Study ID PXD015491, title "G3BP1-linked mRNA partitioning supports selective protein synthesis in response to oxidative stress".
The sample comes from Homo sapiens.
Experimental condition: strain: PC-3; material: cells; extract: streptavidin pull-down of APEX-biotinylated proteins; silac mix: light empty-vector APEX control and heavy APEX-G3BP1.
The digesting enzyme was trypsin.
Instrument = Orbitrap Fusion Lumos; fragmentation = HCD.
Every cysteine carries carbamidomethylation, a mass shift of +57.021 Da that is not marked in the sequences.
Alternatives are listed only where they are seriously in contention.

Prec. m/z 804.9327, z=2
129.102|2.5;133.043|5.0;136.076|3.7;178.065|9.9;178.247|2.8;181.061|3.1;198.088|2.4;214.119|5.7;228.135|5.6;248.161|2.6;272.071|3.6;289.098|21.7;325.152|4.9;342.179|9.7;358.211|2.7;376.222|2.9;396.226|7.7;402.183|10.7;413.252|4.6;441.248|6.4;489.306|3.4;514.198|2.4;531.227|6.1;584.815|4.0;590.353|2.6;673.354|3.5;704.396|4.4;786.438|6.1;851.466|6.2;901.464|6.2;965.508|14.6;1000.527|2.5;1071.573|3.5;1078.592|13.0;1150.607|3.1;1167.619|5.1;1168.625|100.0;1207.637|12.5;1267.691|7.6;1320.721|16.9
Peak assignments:
ion	m/z
b3	214.119
internal VQ	228.135
b4-NH3	325.152
b4	342.179
internal QVPA	396.226
a5	413.252
b5	441.248
y12++	584.815
y7	673.354
y8	786.438
y9	901.464
y10	1000.527
y11	1071.573
y12-H2O	1150.607
y12	1168.625
y13	1267.691
Assignment: GGVQVPAVDISSSLGGR(+10), probability 0.99
Modifications: a heavy SILAC label on R17
Molecular formula: C61[13C]6H115N17[15N]4O24
Bond coverage: 8 of 16
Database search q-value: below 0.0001
Measured neutral mass: 1607.851 Da
Residues the ladder does not order: G1-V3, S11-R17